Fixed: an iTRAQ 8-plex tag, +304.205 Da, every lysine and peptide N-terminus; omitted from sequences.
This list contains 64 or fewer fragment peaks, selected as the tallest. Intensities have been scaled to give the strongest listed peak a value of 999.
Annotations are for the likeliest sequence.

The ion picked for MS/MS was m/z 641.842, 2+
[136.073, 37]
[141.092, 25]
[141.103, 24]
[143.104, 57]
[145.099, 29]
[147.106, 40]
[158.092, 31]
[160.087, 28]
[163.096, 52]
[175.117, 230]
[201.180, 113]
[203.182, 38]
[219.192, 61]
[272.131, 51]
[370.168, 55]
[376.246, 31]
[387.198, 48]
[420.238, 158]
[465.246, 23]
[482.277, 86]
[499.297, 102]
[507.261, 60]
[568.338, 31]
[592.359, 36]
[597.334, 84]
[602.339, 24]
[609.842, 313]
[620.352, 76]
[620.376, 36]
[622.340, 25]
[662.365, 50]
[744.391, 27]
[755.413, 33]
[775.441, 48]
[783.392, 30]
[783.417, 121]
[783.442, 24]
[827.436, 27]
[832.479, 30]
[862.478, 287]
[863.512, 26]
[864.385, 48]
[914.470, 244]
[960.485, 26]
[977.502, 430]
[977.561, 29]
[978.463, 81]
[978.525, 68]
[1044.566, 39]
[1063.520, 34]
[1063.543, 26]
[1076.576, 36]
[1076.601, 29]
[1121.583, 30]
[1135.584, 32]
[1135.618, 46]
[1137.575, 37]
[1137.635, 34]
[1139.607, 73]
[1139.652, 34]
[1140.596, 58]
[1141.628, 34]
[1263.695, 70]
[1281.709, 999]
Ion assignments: 175.117 -> y1, 482.277 -> y4-18, 597.334 -> y5, 370.168 -> y3-17, 272.131 -> y2-18, 387.198 -> y3, 158.092 -> y1-17, 783.392 -> b4, 832.479 -> b5-64, 827.436 -> y7-64, 744.391 -> y6, 622.340 -> b3-64
Putative peptide: SM[Oxidation]FPIPDR
Conf.: 90%
Competing matches: nothing close
Backbone bonds with an ion: 5 of 7
Source protein: Uncharacterized protein (TEU_02600, A0A097QS79)
Observed mass: 1281.669 Da
Order taken from the database: S1-M2, P6-D7

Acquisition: Organism: Thermococcus eurythermalis. Sample conditions: strain: A501; material: cells; medium: Thermococcales rich medium; genome: CP008887-CP008888. Protease for the digest: trypsin. MS/MS acquired on TripleTOF 5600.